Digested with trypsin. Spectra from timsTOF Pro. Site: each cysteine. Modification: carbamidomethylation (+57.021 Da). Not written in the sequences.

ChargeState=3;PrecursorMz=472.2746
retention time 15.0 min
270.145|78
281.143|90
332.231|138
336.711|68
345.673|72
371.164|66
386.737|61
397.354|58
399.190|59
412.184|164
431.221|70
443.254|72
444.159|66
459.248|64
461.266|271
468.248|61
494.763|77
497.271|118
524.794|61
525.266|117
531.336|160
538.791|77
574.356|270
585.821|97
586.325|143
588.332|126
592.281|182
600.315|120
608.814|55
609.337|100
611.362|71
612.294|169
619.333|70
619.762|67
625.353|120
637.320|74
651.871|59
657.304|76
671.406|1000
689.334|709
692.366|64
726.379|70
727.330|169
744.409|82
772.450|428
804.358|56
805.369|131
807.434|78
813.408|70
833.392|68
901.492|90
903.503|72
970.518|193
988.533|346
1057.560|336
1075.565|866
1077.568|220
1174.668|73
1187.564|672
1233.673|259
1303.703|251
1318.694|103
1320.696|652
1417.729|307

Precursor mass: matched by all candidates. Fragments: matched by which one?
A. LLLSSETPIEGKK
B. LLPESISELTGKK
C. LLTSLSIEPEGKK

Candidate A.

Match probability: 99%
Fragment annotation:
y3 332.231
y7^2+ 386.737
y4-18 443.254
y4 461.266
y9^2+ 494.763
y5 574.356
y11-18^2+ 585.821
y11-17^2+ 586.325
b6-18 625.353
y6 671.406
b7 744.409
y7 772.450
y8 901.492
y9-18 970.518
y9 988.533
y10-18 1057.560
y10 1075.565